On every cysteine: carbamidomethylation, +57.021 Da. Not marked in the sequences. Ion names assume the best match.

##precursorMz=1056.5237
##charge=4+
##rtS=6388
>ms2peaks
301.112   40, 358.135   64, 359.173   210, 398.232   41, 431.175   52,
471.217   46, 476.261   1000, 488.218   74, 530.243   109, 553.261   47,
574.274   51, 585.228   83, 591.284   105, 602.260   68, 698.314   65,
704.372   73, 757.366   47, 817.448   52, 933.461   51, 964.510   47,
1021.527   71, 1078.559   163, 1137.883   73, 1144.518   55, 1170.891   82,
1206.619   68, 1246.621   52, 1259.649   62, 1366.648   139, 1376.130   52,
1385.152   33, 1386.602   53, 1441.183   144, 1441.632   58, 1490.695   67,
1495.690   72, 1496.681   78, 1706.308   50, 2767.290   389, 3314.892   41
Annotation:
476.261  y4+
591.284  y5+ +D
704.372  y6+ +L
817.448  y7+ +I
964.510  y8+ +F
1021.527  y9+ +G
1078.559  y10+ +G
1206.619  y11+ +Q
1366.648  y12+ +C
1495.690  y13+ +E
2767.290  y24+
359.173  b3+ +IMN
488.218  b4+ +E
602.260  b6+ +GG
585.228  b6-NH3+
698.314  b7-NH3+
301.112  int(NEG)
358.135  int(ENN)
431.175  int(SDDI)
471.217  int(LENN)
1496.681  y13+ M+1
Candidates:
#1 IMNEGGLVSDDIVIGMIKDELENNKECQGGFILDGFPR: 0.90
Mods: only the fixed ones
Molecular formula: C182H292N48O61S3
Error: +6.4 ppm
Cleavages seen: 14 of 37
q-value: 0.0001
Source protein: Adenylate kinase (ADK1, A0A8S9A1C4)
Species: Sordaria macrospora
Neutral mass: 4222.066 Da
Order not fixed by the main ion series: I1-N3, L7-I14, G15-K25, G35-R38

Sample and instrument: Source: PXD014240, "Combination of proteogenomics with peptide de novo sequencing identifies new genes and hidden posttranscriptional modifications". Organism of origin: Sordaria macrospora. Sample conditions: strain: R19027 (wild type); genotype: wild type; genome: PRJNA391581; material: mycelium; time: 7 days; medium: BMM liquid medium; method: trypsin digestion, pH 8. Digestion of the proteins employed trypsin.